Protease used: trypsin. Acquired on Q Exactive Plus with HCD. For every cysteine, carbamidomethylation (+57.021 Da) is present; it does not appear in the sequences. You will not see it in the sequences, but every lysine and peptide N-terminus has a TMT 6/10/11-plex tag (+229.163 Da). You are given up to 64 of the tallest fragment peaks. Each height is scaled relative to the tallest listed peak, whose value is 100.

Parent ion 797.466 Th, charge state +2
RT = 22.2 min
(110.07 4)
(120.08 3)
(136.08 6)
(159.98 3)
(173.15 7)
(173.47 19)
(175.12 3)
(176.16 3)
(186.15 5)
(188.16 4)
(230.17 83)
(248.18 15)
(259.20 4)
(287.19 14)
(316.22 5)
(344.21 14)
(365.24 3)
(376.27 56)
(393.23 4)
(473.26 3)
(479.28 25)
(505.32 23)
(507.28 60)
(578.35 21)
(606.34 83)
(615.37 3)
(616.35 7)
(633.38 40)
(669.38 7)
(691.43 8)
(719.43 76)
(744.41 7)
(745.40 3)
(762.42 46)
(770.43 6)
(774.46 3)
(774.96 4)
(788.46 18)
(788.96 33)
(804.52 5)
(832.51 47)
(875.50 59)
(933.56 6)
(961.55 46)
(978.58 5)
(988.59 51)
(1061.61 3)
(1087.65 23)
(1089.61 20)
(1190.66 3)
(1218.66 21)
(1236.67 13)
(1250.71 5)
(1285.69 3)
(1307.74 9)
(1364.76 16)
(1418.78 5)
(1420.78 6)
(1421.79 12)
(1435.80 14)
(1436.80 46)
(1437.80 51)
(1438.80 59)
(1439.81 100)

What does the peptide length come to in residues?
It has 10 residues.

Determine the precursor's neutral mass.
The calculation (m/z − 1.00728) × 2 returns 1592.917 Da.

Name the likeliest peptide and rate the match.
* GGYVILEQEK (99%)

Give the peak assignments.
Y immonium: 136.08
intact tag: 230.17
a1+: 259.20
b1+: 287.19
a2+: 316.22
b2+: 344.21
y1+: 376.27
a3+: 479.28
y2+: 505.32
b3+: 507.28
a4+: 578.35
b4+: 606.34
y3-H2O+: 615.37
y3-NH3+: 616.35
y3+: 633.38
a5+: 691.43
b5+: 719.43
y4-H2O+: 744.41
y4+: 762.42
precursor-H2O++: 788.46
precursor-NH3++: 788.96
a6+: 804.52
b6+: 832.51
y5+: 875.50
a7+: 933.56
b7+: 961.55
y6+: 988.59
a8+: 1061.61
y7+: 1087.65
b8+: 1089.61
a9+: 1190.66
b9+: 1218.66
y8+: 1250.71
y9+: 1307.74

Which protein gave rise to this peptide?
Transketolase (CTHT_0066780, G0SGL7, Chaetomium thermophilum), residues 544 to 553.

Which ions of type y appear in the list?
y1, y2, y3, y4, y5, y6, y7, y8 and y9.